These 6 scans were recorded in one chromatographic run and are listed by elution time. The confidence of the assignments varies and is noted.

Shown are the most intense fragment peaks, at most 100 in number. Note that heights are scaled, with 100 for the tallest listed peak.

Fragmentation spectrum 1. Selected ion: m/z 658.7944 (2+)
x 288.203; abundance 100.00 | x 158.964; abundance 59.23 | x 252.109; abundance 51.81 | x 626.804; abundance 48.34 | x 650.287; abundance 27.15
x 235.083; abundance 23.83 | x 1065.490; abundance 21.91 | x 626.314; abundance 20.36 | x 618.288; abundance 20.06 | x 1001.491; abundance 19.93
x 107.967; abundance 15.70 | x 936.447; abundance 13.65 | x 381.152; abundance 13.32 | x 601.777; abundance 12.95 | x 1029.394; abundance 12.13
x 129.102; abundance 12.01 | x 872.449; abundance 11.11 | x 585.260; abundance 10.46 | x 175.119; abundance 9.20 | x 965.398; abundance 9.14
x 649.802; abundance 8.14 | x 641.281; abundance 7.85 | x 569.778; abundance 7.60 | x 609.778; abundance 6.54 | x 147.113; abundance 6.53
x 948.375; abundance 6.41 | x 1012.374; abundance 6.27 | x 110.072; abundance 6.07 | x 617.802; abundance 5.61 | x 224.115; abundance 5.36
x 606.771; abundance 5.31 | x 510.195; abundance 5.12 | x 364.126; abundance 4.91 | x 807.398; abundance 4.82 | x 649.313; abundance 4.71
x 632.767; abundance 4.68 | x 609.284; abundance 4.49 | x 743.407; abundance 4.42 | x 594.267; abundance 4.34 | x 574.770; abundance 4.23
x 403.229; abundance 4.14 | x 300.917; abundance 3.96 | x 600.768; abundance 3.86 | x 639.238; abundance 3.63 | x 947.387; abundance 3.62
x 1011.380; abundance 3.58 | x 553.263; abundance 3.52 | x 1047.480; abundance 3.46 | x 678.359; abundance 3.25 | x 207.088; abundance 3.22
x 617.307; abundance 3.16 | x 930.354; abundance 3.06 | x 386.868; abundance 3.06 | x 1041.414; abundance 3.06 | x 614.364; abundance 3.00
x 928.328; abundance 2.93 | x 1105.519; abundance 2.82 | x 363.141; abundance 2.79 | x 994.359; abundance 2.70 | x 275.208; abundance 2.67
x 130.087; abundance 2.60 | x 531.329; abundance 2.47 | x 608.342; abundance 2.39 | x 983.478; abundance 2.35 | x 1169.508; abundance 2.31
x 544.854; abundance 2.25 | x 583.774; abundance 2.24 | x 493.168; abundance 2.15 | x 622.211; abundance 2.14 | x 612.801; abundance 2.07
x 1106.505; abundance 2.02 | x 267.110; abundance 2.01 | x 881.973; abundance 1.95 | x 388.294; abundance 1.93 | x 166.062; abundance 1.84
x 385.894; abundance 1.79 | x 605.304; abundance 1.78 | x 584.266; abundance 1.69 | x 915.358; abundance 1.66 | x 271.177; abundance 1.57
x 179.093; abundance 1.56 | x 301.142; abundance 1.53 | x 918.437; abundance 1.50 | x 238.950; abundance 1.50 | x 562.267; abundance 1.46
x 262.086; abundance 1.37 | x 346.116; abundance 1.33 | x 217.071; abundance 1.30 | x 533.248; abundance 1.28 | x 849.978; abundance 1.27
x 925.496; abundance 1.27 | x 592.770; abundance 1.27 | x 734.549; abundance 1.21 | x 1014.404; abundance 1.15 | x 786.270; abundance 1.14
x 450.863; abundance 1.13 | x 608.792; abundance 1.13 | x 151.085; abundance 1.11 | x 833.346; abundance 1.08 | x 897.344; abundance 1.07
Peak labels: y1+ +R at 175.12; y2+ +L at 288.20; y3+ +D at 403.23; y4+ +K at 531.33; y5+ +M(+15.99) at 678.36; y6+ +E at 807.40; y7+ +E at 936.45; y8+ +E at 1065.49; y8++ at 533.25; y9++ +H at 601.78; b2+ +NH at 252.11; b3+ +E at 381.15; b4+ +E at 510.20; b5+ +E at 639.24; b6+ +M(+15.99) at 786.27; b8+ +KD at 1029.39; y2-NH3+ at 271.18; y5-CH4SO+ at 614.36; y6-CH4SO+ at 743.41; y7-CH4SO+ at 872.45; y7-H2O+ at 918.44; y8-CH4SO+ at 1001.49; y8-H2O+ at 1047.48; y9-CH4SO++ at 569.78; y9-H2O++ at 592.77; b2-NH3+ at 235.08; b3-H2O+ at 363.14; b3-NH3+ at 364.13; b4-NH3+ at 493.17; b5-NH3+ at 622.21; b7-NH3+ at 897.34; b8-CH4SO+ at 965.40; b8-H2O+ at 1011.38; b8-NH3+ at 1012.37; a2+ at 224.12; p-CH4SO++ at 626.80; p-NH3++ at 650.29; int(HE) at 267.11; immonium H at 110.07
Ranking:
1) NHEEEM(+15.99)KDLR [very likely]
Mods: oxidation on M6
Molecular formula: C52H85N17O21S
Calculated mass: 1315.5827 Da
Precursor mass error: -6.4 ppm
Bonds covered: 9 of 9

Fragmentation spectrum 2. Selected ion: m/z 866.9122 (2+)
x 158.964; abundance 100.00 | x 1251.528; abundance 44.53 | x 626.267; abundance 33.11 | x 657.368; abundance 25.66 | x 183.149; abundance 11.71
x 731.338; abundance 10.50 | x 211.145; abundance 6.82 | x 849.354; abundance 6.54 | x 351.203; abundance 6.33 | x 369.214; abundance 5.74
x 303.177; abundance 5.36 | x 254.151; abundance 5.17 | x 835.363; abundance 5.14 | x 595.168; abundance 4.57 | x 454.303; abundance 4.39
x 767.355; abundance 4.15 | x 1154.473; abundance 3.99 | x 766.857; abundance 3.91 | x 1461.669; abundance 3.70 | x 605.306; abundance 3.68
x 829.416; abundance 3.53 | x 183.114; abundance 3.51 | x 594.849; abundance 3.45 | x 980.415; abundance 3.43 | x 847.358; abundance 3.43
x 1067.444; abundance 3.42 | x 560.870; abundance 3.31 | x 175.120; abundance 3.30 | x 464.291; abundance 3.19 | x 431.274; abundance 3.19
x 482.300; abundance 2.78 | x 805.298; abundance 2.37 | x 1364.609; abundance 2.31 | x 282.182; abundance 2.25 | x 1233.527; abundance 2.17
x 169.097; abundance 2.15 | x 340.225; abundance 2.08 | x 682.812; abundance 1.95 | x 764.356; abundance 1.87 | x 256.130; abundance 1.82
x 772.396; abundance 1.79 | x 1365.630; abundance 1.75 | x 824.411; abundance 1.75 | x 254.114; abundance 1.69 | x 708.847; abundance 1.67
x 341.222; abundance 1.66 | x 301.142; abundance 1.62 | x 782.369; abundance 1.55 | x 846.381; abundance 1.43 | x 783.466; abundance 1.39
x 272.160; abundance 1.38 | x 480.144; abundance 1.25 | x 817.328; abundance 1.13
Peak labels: y1+ +R at 175.12; y2+ +Q at 303.18; y3+ +K at 431.27; y5+ +PE at 657.37; y6+ +D at 772.40; y7+ +G at 829.42; y8+ +C[+47.9847] at 980.42; y9+ +S at 1067.44; y10+ +S at 1154.47; y11+ +P at 1251.53; y11++ at 626.27; y12+ +L at 1364.61; y12++ at 682.81; y13+ +P at 1461.67; y13++ at 731.34; y14++ +A at 766.86; b3+ +LSA at 272.16; b4+ +P at 369.21; b5+ +L at 482.30; y11-H2O+ at 1233.53; b2-H2O+ at 183.11; b3-H2O+ at 254.15; b4-H2O+ at 351.20; b5-H2O+ at 464.29; a4+ at 341.22; a5+ at 454.30; int(AP) at 169.10; int(PL-CO) at 183.15; int(PL) at 211.15; int(SAP) at 256.13; int(APL) at 282.18; int(PSSC[+47.9847]G) at 480.14; int(PSSC[+47.9847]GD) at 595.17; y14++ 13C at 767.36
Ranking:
1) LSAPLPSSC[+47.9847]GDPEKQR [toss-up]

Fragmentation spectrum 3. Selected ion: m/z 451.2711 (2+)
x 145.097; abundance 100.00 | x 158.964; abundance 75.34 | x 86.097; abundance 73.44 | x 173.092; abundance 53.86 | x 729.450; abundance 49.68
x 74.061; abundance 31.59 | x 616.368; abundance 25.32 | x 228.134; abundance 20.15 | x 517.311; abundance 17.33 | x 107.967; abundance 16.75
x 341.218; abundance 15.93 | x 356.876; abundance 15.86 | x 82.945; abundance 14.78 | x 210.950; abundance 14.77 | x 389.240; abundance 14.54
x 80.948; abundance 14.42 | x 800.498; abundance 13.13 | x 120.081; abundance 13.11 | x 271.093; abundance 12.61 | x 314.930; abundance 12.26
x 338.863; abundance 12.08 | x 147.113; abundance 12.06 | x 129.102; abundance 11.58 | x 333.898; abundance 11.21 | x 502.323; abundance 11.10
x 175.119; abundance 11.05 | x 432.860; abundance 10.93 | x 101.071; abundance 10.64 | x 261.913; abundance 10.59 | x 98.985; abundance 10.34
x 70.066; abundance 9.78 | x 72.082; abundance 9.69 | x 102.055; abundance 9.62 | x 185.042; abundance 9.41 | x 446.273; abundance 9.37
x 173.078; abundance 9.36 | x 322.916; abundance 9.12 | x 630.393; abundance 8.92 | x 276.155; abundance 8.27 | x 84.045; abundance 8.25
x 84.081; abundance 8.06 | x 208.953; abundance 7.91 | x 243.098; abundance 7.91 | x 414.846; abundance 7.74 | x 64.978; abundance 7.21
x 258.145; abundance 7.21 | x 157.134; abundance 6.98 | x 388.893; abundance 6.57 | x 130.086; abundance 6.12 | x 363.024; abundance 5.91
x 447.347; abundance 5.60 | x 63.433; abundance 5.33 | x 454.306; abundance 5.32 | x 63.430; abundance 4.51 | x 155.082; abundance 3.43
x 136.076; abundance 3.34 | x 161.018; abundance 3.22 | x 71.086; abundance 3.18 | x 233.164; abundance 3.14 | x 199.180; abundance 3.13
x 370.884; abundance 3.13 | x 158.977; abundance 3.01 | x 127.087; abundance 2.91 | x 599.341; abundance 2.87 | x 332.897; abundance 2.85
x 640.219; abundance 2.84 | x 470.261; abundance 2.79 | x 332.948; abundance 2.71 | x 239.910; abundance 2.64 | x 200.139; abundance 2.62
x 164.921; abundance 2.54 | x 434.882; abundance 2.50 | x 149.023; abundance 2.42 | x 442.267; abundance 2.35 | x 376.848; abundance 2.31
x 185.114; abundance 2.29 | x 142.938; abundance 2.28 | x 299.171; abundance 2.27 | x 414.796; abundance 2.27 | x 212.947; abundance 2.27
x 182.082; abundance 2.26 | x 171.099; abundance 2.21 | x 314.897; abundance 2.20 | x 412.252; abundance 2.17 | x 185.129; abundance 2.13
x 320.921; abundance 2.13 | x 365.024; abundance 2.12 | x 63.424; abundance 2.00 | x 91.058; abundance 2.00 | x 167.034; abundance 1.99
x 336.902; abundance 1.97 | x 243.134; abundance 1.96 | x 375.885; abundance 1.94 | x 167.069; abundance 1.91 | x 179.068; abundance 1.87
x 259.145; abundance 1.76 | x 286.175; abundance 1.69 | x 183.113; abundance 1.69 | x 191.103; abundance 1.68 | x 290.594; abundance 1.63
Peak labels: y1+ +K at 147.11; y2+ +E at 276.16; y3+ +L at 389.24; y4+ +I at 502.32; y5+ +N at 616.37; y6+ +L at 729.45; y7+ +A at 800.50; b2+ +TA at 173.09; b3+ +L at 286.18; y1-H2O+ at 129.10; y1-NH3+ at 130.09; y2-H2O+ at 258.15; y5-NH3+ at 599.34; b2-H2O+ at 155.08; a1+ at 74.06; a2+ at 145.10; p-H2O++ at 442.27; int(AL-CO) at 157.13; int(AL) at 185.13; int(LN-CO) at 200.14; int(LN) at 228.13; int(LE) at 243.13; int(ALN) at 299.17; int(LNI) at 341.22; int(ALNI) at 412.25; int(NILE) at 470.26; immonium E-H2O at 84.05; immonium K-NH3 at 84.08; immonium L/I at 86.10; immonium E at 102.06
Ranking:
1) TALNILEK [near certain]
Mods: none
Molecular formula: C40H72N10O13
Calculated mass: 900.5280 Da
Precursor mass error: -0.4 ppm
Bonds covered: 7 of 7
Source protein: E3 ubiquitin-protein ligase RNF31 (RNF31, Q96EP0)

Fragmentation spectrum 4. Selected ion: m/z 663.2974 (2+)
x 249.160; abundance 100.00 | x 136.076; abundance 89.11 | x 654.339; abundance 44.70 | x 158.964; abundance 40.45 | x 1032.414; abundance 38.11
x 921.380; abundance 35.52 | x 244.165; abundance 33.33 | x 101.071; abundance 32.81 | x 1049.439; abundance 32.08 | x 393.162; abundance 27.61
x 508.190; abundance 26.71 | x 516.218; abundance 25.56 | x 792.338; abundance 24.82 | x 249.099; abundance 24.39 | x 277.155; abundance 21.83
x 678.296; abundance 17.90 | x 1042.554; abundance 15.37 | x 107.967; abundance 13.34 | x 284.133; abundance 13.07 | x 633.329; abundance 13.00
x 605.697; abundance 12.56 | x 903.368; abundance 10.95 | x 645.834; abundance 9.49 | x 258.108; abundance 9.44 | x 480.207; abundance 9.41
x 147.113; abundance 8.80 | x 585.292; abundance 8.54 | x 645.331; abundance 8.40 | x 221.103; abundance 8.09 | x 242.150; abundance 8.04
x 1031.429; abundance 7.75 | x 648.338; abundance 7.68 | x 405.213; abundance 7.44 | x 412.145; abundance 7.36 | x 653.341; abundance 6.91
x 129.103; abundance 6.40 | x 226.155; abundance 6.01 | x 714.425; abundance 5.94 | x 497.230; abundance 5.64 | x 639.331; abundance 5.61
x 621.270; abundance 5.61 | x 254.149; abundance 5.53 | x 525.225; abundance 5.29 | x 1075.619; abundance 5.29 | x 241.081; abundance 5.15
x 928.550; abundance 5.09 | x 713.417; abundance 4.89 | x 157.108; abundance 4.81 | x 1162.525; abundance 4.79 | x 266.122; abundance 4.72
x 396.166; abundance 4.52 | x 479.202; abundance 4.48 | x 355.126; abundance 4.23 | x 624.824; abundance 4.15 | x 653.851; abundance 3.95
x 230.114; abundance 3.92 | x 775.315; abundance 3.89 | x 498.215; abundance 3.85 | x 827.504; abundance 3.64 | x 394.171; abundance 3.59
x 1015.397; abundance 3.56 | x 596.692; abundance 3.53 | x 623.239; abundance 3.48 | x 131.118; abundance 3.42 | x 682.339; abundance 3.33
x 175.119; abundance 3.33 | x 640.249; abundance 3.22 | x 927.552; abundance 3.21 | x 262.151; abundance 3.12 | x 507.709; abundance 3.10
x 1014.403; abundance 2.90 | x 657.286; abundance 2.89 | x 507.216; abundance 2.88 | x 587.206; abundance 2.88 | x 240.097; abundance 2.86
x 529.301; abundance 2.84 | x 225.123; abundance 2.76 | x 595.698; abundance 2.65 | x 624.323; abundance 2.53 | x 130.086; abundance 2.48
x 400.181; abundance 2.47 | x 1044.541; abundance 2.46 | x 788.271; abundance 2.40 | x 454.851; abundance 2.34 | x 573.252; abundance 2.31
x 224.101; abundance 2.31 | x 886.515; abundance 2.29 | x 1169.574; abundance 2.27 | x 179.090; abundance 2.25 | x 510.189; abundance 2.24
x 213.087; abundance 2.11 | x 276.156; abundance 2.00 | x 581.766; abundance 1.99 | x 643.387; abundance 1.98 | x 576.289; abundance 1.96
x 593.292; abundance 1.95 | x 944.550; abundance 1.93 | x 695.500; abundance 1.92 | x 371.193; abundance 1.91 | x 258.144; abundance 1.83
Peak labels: y1+ +K at 147.11; y2+ +P at 244.17; y3+ +C[+45.9877] at 393.16; y4+ +D at 508.19; y5+ +I at 621.27; y6+ +G at 678.30; y7+ +N at 792.34; y8+ +E at 921.38; y9+ +Q at 1049.44; y9++ at 525.23; y10+ +L at 1162.53; y10++ at 581.77; b2+ +YL at 277.16; b3+ +Q at 405.21; y1-H2O+ at 129.10; y1-NH3+ at 130.09; y2-H2O+ at 226.16; y7-NH3+ at 775.32; y8-H2O+ at 903.37; y9-H2O+ at 1031.43; y9-NH3+ at 1032.41; y9-H2O++ at 516.22; y10-NH3++ at 573.25; a2+ at 249.16; int(QE-CO) at 230.11; int(QE-H2O) at 240.10; int(LQ) at 242.15; int(QE) at 258.11; int(LQE) at 371.19; int(NGID) at 400.18; immonium Q at 101.07; immonium Y at 136.08
Ranking:
1) YLQENGIDC[+45.9877]PK [very likely]
Source protein: E3 ubiquitin-protein ligase RNF31 (RNF31, Q96EP0)

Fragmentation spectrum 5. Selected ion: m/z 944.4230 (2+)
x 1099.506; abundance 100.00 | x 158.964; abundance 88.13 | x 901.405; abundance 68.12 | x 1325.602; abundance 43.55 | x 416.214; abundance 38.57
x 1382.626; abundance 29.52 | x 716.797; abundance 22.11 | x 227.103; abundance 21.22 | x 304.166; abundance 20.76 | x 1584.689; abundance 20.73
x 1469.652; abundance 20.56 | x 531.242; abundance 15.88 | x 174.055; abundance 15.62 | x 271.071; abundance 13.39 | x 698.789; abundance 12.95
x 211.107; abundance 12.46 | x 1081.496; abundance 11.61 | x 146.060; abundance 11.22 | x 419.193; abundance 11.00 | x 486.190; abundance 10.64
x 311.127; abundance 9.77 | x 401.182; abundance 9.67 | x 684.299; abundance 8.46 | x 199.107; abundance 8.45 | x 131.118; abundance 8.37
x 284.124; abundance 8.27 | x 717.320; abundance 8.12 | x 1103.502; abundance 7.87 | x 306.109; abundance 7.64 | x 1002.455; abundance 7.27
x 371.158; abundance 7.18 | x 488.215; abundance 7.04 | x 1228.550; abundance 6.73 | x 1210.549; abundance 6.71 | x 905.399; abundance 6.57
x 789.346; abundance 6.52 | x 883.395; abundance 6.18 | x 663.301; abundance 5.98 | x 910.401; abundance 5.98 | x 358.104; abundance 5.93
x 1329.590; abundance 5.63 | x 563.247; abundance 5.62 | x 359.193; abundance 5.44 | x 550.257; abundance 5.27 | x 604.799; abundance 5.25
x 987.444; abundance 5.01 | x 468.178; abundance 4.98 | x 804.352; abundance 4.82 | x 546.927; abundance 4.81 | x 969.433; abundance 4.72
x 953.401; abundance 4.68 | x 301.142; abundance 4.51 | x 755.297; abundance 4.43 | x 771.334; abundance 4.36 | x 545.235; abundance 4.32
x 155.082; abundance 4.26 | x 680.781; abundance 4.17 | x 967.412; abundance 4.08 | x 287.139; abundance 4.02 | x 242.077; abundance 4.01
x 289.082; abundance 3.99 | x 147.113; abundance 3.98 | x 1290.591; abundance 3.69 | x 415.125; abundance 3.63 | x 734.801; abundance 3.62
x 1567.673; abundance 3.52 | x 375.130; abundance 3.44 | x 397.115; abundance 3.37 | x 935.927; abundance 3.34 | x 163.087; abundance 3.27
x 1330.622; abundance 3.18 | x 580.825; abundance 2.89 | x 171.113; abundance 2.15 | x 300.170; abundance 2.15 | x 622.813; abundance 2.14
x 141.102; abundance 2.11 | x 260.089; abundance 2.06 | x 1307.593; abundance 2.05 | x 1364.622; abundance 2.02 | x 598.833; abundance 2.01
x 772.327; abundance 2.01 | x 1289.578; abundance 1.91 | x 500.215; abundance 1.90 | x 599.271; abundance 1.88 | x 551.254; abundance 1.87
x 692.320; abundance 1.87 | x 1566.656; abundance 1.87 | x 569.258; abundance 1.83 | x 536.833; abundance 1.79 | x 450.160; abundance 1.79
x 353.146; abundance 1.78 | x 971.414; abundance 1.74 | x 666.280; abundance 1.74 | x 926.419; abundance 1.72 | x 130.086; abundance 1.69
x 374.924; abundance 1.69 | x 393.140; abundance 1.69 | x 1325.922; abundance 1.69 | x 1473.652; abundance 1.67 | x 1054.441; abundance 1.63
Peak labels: y1+ +K at 147.11; y3+ +PD at 359.19; y4+ +G at 416.21; y5+ +D at 531.24; y6+ +W at 717.32; y7+ +S at 804.35; y8+ +P at 901.41; y9+ +T at 1002.46; y10+ +P at 1099.51; y10++ at 550.26; y11+ +E at 1228.55; y12+ +P at 1325.60; y12++ at 663.30; y13+ +G at 1382.63; y14+ +S at 1469.65; y15+ +D at 1584.69; b2+ +LW(+3.99) at 304.17; b3+ +D at 419.19; b5+ +SG at 563.25; b7+ +PE at 789.35; b9+ +PT at 987.44; y1-NH3+ at 130.09; y8-H2O+ at 883.40; y10-H2O+ at 1081.50; y11-H2O+ at 1210.55; y12-H2O+ at 1307.59; y13-H2O+ at 1364.62; b3-H2O+ at 401.18; b4-H2O+ at 488.22; b5-H2O+ at 545.24; b7-H2O+ at 771.33; b9-H2O+ at 969.43; int(GP) at 155.08; int(PT-CO) at 171.11; int(PT) at 199.11; int(PE) at 227.10; int(DSG-H2O) at 242.08; int(DSG) at 260.09; int(GPE) at 284.12; int(W(+3.99)D) at 306.11; int(SGPE) at 371.16; int(W(+3.99)DS-H2O) at 375.13; int(W(+3.99)DS) at 393.14; int(W(+3.99)DSG) at 450.16; int(PTPSWD) at 684.30
Ranking:
1) LW(+3.99)DSGPEPTPSWDGPDK [very likely]
Mods: oxidation to kynurenine on W2
Molecular formula: C84H118N20O30
Calculated mass: 1886.8323 Da
Precursor mass error: -0.4 ppm
Bonds covered: 14 of 16
Source protein: E3 ubiquitin-protein ligase RNF31 (RNF31, Q96EP0)

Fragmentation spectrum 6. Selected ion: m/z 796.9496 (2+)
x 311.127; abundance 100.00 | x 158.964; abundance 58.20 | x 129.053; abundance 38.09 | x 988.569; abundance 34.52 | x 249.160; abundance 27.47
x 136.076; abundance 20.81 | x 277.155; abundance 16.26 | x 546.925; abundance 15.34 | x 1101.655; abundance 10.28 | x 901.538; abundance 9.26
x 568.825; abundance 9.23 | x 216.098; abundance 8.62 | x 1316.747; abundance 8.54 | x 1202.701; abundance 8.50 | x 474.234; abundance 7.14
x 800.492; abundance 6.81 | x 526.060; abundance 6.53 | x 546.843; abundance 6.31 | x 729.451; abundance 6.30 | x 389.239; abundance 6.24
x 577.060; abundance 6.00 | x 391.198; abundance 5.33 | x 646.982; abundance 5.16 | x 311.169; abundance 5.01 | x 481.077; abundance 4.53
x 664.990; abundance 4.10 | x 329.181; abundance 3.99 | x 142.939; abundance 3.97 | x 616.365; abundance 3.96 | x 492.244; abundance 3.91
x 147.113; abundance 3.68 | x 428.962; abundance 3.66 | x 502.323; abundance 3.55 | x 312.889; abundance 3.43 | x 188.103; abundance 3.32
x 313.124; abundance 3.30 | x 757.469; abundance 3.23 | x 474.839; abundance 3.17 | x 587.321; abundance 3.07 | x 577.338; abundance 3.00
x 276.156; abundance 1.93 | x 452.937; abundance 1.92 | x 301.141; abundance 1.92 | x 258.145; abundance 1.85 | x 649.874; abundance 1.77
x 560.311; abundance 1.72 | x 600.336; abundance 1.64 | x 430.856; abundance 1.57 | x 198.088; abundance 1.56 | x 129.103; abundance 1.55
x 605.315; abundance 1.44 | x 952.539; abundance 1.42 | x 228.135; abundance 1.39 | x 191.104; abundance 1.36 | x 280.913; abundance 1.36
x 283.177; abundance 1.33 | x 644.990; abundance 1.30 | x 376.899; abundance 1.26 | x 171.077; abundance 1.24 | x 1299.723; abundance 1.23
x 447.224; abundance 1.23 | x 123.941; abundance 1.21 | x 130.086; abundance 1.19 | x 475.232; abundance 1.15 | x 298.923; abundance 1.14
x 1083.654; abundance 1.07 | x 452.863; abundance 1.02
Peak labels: y1+ +K at 147.11; y2+ +E at 276.16; y3+ +L at 389.24; y4+ +I at 502.32; y5+ +N at 616.37; y6+ +L at 729.45; y7+ +A at 800.49; y8+ +T at 901.54; y9+ +S at 988.57; y10+ +L at 1101.66; y11+ +T at 1202.70; y12+ +N at 1316.75; b2+ +YL at 277.16; b3+ +N at 391.20; b4+ +T at 492.24; y1-H2O+ at 129.10; y1-NH3+ at 130.09; y2-H2O+ at 258.15; y12-H2O++ at 649.87; b4-H2O+ at 474.23; b5-H2O+ at 587.32; b12-H2O+ at 1299.72; a2+ at 249.16; int(LNT) at 329.18; immonium Y at 136.08
Ranking:
1) YLNTLSTALNILEK [near certain]
Mods: none
Molecular formula: C72H121N17O23
Calculated mass: 1591.8821 Da
Precursor mass error: +1.6 ppm
Bonds covered: 12 of 13
Source protein: E3 ubiquitin-protein ligase RNF31 (RNF31, Q96EP0)

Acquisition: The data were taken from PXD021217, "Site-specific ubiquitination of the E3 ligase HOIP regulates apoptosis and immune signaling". The origin of the sample is Homo sapiens. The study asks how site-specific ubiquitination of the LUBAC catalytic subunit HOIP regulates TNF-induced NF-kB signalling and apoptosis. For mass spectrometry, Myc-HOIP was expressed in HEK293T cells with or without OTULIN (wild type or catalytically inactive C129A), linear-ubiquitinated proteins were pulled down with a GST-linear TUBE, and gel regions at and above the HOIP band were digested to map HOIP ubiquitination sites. The sample: strain: HEK293T; material: cells; extract: GST-linear TUBE pulldown, in-gel tryptic digest. Protease used: trypsin. For these measurements the instrument was Q Exactive and fragmentation was done by HCD.